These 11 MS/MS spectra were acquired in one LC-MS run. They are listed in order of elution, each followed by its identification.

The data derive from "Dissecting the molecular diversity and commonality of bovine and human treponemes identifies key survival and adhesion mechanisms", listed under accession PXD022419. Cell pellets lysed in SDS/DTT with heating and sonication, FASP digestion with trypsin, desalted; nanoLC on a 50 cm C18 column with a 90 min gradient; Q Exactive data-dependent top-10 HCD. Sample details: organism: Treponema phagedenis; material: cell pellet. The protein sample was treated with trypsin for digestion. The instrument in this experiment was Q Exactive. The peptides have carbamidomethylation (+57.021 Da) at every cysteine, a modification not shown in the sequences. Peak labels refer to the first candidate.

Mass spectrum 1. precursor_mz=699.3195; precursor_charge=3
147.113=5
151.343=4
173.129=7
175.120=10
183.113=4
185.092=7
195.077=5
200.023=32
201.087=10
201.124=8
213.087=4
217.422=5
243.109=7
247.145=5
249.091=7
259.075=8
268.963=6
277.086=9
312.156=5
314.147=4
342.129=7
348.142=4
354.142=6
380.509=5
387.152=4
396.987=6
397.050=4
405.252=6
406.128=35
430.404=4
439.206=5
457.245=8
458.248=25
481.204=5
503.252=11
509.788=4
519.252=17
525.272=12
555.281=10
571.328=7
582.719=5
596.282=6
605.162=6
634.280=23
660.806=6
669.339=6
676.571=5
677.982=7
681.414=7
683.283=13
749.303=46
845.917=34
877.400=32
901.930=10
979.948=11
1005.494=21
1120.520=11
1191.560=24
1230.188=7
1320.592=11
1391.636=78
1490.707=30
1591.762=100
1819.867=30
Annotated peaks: 175.120 y1; 519.252 y4; 634.280 y5; 749.303 y6; 877.400 y7; 439.206 y7^2+; 1005.494 y8; 503.252 y8^2+; 1120.520 y9; 1191.560 y10; 596.282 y10^2+; 1320.592 y11; 660.806 y11^2+; 1391.636 y12; 1490.707 y13; 1591.762 y14; 845.917 y15^2+; 1819.867 y16; 277.086 b2; 406.128 b3; 901.930 y16-17^2+; 213.087 b2-64; 259.075 b2-18; 342.129 b3-64; 249.091 a2; 677.982 precursor-64^3+; 173.129 int(VT-28); 183.113 int(VT-18); 201.087 int(AE); 201.124 int(VT); 387.152 int(AEAD)
Possible sequences:
  M(+15.99)EEVTVAEADKKDDENTR, probability 0.99

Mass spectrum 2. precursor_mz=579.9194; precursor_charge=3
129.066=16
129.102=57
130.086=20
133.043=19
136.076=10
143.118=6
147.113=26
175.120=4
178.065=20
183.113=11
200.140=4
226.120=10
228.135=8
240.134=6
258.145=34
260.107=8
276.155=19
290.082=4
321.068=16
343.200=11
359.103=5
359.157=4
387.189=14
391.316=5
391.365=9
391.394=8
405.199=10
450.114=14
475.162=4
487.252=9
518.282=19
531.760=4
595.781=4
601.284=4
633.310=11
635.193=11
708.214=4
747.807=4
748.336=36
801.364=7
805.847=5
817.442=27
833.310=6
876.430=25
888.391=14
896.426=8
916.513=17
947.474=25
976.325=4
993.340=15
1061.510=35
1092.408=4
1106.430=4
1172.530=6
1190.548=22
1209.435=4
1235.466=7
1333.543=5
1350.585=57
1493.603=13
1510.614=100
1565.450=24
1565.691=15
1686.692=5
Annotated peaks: 147.113 y1; 276.155 y2; 405.199 y3; 518.282 y4; 633.310 y5; 748.336 y6; 876.430 y7; 947.474 y8; 1061.510 y9; 1190.548 y10; 595.781 y10^2+; 1350.585 y11; 1510.614 y12; 129.066 b2; 228.135 b3; 1333.543 b12; 129.102 y1-18; 130.086 y1-17; 258.145 y2-18; 387.189 y3-18; 1172.530 y10-18; 1493.603 y12-17; 200.140 a3; 260.107 int(VC); 290.082 int(CE); 321.068 int(CC); 359.157 int(KDD); 450.114 int(CCE); 475.162 int(CENA); 133.043 imm(C(cam))
Possible sequences:
  GAVCCENAKDDIEEK, probability 0.99

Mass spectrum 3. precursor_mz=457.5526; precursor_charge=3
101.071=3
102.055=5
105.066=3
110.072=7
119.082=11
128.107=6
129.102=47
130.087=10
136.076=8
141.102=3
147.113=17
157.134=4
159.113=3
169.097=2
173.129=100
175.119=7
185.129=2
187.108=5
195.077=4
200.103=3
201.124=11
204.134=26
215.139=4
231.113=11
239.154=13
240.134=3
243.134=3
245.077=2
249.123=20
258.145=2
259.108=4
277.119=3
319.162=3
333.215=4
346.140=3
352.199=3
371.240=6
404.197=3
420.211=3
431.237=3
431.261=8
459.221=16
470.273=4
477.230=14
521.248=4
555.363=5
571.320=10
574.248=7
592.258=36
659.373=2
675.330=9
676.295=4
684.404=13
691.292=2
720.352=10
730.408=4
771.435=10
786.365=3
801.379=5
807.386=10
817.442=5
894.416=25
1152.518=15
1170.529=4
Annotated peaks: 147.113 y1; 204.134 y2; 319.162 y3; 420.211 y4; 592.258 y6; 720.352 y7; 807.386 y8; 404.197 y8^2+; 521.248 y10^2+; 1170.529 y11; 201.124 b2; 477.230 b4; 894.416 b8; 129.102 y1-18; 130.087 y1-17; 187.108 y2-17; 574.248 y6-18; 1152.518 y11-18; 459.221 b4-18; 173.129 a2; 215.139 int(IE-28); 243.134 int(IE); 249.123 int(EF-28); 259.108 int(EF-18); 277.119 int(EF); 102.055 imm(E)
Possible sequences:
  SIEFSSKDGTDGK, probability 0.99

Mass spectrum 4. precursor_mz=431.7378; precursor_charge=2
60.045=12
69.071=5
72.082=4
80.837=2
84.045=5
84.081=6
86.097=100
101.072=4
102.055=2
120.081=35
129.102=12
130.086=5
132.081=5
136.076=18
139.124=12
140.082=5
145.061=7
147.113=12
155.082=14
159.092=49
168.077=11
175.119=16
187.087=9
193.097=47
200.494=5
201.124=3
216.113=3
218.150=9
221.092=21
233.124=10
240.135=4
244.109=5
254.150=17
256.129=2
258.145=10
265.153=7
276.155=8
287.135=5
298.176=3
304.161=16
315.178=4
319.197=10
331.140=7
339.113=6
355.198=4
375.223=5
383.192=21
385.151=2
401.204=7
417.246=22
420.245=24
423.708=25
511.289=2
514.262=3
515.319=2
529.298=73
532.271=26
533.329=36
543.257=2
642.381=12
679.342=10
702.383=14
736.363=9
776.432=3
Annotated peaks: 147.113 y1; 276.155 y2; 375.223 y3; 529.298 y5; 265.153 y5^2+; 642.381 y6; 221.092 b2; 129.102 y1-18; 130.086 y1-17; 258.145 y2-18; 511.289 y5-18; 193.097 a2; 254.150 int(PGV); 383.192 int(PGVE); 72.082 imm(V); 84.045 imm(E-18); 84.081 imm(K-17); 86.097 imm(L/I); 102.055 imm(E); 136.076 imm(Y)
Possible sequences:
  GYIPGVEK, probability 0.98
Further peaks fit a co-eluting peptide: SGWLTTAK, 2+, precursor 432.24. Ions: 145.061 b2; 218.150 y2; 319.197 y3; 331.140 b3; 420.245 y4; 533.329 y5; 776.432 y7

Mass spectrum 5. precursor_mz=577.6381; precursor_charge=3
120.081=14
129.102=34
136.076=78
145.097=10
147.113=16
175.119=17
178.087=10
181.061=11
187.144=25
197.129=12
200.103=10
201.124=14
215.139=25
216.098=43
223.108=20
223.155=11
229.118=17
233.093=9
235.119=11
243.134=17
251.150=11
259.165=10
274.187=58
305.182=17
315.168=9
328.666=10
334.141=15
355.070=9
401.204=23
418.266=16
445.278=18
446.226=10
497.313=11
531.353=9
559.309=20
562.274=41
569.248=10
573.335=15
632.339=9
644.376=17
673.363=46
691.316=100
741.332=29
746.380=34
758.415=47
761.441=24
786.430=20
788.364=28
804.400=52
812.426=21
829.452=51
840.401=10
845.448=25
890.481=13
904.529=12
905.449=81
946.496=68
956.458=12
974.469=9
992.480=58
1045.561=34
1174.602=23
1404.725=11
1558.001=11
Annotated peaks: 175.119 y1; 274.187 y2; 632.339 y5; 746.380 y6; 845.448 y7; 946.496 y8; 1045.561 y9; 1174.602 y10; 216.098 b2; 315.168 b3
Possible sequences:
  SQVELEVTVNKDDVR, probability 0.99
Further peaks fit a co-eluting peptide: TAPHGYNVETEIIGTK, 3+, precursor 577.30. Ions: 147.113 y1; 305.182 y3; 418.266 y4; 531.353 y5; 741.332 b7; 761.441 y7; 840.401 b8; 890.481 y8

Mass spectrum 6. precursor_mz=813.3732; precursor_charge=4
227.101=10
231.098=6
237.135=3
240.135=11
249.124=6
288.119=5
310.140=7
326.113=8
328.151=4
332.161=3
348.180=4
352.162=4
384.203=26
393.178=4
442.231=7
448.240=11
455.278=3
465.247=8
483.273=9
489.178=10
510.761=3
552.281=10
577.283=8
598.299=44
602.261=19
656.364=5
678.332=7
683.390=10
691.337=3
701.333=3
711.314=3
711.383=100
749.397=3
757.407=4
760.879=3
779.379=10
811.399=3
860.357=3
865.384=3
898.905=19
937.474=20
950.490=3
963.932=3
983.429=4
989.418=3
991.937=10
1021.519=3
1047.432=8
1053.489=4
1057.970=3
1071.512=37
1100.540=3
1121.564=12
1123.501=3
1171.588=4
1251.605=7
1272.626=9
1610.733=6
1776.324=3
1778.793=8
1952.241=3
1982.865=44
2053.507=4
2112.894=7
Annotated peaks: 448.240 y4; 577.283 y5; 678.332 y6; 779.379 y7; 1123.501 y11; 1251.605 y12; 1610.733 y15; 898.905 y17^2+; 1982.865 y19; 991.937 y19^2+; 384.203 b3; 483.273 b4; 598.299 b5; 711.383 b6; 937.474 b8; 1778.793 y17-18; 983.429 y19-17^2+; 510.761 b9-18^2+; 1121.564 b10-18; 455.278 a4; 683.390 a6; 227.101 int(PE); 231.098 int(ET); 237.135 int(VH); 288.119 int(TEG); 310.140 int(PET-18); 328.151 int(PET); 352.162 int(HVD); 465.247 int(HVDI)
Possible sequences:
  FVHVDIPETTEGEGETEEKADSATTEKTAE, probability 0.90

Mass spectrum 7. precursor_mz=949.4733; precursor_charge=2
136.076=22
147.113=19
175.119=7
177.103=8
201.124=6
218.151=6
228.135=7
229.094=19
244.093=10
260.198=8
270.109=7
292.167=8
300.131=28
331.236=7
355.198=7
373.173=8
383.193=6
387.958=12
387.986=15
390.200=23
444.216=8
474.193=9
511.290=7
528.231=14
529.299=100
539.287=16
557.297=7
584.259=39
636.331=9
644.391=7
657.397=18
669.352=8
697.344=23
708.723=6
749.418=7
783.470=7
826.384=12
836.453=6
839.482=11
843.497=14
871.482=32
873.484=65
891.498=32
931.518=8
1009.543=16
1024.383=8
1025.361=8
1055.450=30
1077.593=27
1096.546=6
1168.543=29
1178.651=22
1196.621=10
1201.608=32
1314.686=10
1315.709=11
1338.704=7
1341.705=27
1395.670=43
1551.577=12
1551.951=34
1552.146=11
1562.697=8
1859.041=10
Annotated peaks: 147.113 y1; 390.200 y3; 843.497 y7; 1201.608 y11; 1314.686 y12; 229.094 b2; 300.131 b3; 584.259 b5; 697.344 b6; 826.384 b7; 1055.450 b10; 528.231 b10^2+; 1168.543 b11; 1395.670 b13; 373.173 y3-17; 669.352 a6; 244.093 int(EGG)
Possible sequences:
  NNAFHIEGGDILNINEK, probability 0.99
Further peaks fit a co-eluting peptide: YGMGFYTSVAYKPGDLK, 2+, precursor 948.97. Ions: 260.198 y2; 529.299 y5; 657.397 y6; 891.498 y8; 1077.593 y10; 1178.651 y11; 1341.705 y12

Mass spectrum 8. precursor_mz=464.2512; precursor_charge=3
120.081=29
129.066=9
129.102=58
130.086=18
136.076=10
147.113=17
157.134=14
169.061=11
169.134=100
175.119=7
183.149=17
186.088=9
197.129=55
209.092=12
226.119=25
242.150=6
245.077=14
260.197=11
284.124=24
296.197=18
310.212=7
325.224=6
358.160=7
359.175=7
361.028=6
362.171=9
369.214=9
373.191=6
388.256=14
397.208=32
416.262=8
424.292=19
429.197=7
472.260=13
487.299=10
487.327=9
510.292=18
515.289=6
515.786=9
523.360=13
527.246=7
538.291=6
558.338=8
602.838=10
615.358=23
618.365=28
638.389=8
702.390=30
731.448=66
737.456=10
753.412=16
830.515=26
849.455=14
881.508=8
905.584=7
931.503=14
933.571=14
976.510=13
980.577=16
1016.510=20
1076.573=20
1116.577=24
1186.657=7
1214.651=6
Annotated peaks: 175.119 y1; 416.262 y3; 487.299 y4; 558.338 y5; 615.358 y6; 702.390 y7; 849.455 y8; 429.197 b4; 157.134 a2; 120.081 imm(F)
Possible sequences:
  AIDELFSGAAQIR, probability 0.90

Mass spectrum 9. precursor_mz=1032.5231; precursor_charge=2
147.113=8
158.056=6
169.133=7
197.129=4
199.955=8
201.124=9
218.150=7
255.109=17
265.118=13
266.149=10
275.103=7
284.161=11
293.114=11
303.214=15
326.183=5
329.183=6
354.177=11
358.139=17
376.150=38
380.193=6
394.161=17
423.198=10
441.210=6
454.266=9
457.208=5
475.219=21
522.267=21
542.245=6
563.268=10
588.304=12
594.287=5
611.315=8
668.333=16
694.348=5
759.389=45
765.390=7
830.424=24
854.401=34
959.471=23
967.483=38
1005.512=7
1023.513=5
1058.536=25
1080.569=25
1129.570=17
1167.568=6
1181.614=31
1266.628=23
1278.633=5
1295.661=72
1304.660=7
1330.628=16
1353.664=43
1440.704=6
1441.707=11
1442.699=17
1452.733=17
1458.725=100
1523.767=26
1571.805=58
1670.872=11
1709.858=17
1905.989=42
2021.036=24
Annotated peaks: 147.113 y1; 303.214 y2; 668.333 y5; 854.401 y7; 967.483 y8; 1080.569 y9; 1181.614 y10; 1295.661 y11; 1458.725 y12; 1571.805 y13; 1670.872 y14; 293.114 b2; 394.161 b3; 959.471 b16^2+; 1278.633 y11-17; 1440.704 y12-18; 1441.707 y12-17; 275.103 b2-18; 376.150 b3-18; 475.219 b4-18; 588.304 b5-18; 265.118 a2; 1023.513 precursor-18^2+; 201.124 int(TV); 329.183 int(NTI); 1442.699 y12-17 iso1
Possible sequences:
  EYTVLYNTILGESYDRK, probability 0.99

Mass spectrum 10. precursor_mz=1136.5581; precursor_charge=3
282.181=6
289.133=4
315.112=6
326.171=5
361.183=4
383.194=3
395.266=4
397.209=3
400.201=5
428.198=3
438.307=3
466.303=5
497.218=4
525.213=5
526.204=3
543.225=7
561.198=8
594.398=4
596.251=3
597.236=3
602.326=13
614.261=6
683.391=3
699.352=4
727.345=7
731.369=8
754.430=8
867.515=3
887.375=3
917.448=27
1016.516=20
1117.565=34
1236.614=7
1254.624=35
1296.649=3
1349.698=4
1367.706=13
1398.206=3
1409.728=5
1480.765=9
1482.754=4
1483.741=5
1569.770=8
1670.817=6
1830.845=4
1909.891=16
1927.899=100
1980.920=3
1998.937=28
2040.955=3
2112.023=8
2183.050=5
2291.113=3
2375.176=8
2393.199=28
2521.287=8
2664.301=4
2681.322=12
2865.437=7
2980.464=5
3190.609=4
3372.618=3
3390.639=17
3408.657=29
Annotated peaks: 361.183 y3; 602.326 y6; 731.369 y7; 917.448 y8; 1016.516 y9; 1117.565 y10; 1254.624 y11; 1367.706 y12; 1569.770 y14; 1670.817 y15; 1830.845 y16; 1927.899 y17; 1998.937 y18; 2112.023 y19; 2183.050 y20; 2393.199 y22; 2521.287 y23; 2681.322 y24; 2865.437 y26; 2980.464 y27; 3190.609 y29; 315.112 b3; 428.198 b4; 543.225 b5; 614.261 b6; 727.345 b7; 887.375 b8; 1296.649 b12; 1409.728 b13; 1480.765 b14; 2040.955 b19; 2291.113 b21; 1236.614 y11-18; 1349.698 y12-18; 1909.891 y17-18; 1980.920 y18-18; 2375.176 y22-18; 2664.301 y24-17; 525.213 b5-18; 596.251 b6-18; 400.201 a4; 699.352 a7; 282.181 int(PLA); 289.133 int(CK); 326.171 int(PLD); 383.194 int(GPLD); 395.266 int(PLAL); 397.209 int(PLDA); 466.303 int(PLALA); 561.198 int(PCTSD)
Possible sequences:
  CGPLDAICKPLALAPCTSDIHTVWEGAIGER, probability 0.99

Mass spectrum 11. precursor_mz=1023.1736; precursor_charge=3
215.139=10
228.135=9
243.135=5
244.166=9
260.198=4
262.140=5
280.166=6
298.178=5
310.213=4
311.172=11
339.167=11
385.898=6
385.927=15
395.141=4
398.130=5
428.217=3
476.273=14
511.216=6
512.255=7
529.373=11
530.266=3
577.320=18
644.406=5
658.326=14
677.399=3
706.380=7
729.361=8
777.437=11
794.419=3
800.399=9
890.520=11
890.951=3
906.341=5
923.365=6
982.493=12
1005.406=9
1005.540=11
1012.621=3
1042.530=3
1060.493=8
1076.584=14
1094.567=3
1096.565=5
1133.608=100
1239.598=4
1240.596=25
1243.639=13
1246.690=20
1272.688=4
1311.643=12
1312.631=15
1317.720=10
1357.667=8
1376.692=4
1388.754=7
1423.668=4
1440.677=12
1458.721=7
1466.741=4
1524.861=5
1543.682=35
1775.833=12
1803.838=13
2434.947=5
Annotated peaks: 262.140 y2; 476.273 y4; 577.320 y5; 777.437 y7; 890.520 y8; 1005.540 y9; 1076.584 y10; 1133.608 y11; 1246.690 y12; 1317.720 y13; 1388.754 y14; 923.365 b8; 398.130 b4-18; 511.216 b5-18; 1005.406 b9-17; 215.139 int(IT); 280.166 int(PIS-18); 298.178 int(PIS); 310.213 int(VPI); 395.141 int(YCA); 530.266 int(PISMT); 658.326 int(PISMTQ)
Possible sequences:
  EGNDLYCAVPISMTQAALGADITVTTLDK, probability 0.90